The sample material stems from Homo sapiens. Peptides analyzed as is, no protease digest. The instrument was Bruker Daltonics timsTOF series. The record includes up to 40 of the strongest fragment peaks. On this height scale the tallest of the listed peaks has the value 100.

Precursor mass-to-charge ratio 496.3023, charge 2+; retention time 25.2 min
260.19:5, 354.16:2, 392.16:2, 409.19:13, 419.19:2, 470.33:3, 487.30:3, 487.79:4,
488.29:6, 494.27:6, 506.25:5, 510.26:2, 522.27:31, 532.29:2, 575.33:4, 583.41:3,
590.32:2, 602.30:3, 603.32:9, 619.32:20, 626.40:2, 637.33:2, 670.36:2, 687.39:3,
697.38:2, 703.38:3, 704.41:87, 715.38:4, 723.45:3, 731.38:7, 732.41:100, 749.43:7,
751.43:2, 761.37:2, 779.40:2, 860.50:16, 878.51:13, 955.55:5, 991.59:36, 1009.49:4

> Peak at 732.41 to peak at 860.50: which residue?
Spacing 128.09 -> lysine (K), residue mass 128.09.

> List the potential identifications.
HRDLPIKL
Reliability: very strong, 99%
Other possibilities: -

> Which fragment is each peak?
470.33 = y4 | 583.41 = y5 | 409.19 = b3 | 522.27 = b4 | 619.32 = b5 | 732.41 = b6 | 860.50 = b7 | 392.16 = b3-NH3 | 602.30 = b5-NH3 | 715.38 = b6-NH3 | 494.27 = a4 | 704.41 = a6 | 487.30 = precursor-H2O^2 | 487.79 = precursor-NH3^2 | 991.59 = precursor

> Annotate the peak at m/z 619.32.
Peak m/z 619.32 -> b5: the first 5 residues (HRDLP), charge 1+.

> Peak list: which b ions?
b3, b4, b5, b6 and b7.

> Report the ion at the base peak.
Identity of m/z 732.41: b6 - the first 6 residues (HRDLPI), charge 1+.